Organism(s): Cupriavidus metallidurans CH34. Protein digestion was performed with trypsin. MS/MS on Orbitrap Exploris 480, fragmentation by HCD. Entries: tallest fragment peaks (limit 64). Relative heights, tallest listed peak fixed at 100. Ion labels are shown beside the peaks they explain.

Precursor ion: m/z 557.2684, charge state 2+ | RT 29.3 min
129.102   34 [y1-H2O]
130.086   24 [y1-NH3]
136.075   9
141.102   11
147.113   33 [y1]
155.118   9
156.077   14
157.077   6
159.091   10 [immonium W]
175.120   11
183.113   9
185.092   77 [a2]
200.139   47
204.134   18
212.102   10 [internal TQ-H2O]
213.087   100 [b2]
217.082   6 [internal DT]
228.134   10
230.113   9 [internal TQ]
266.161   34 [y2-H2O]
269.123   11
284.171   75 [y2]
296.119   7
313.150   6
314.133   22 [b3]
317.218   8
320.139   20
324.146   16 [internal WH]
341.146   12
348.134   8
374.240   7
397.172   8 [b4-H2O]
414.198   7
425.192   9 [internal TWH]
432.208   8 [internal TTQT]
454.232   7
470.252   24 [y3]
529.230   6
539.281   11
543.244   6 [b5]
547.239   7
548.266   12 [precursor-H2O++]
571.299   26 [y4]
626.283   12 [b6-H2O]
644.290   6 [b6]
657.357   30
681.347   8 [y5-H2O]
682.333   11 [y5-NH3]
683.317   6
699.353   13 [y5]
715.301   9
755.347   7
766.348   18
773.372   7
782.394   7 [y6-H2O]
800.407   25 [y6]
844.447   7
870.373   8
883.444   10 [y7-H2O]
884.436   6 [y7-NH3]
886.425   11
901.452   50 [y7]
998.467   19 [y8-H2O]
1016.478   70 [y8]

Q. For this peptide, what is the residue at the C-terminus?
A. Lysine, written K.

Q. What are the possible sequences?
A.
1. PDTTQTWHK (0.99)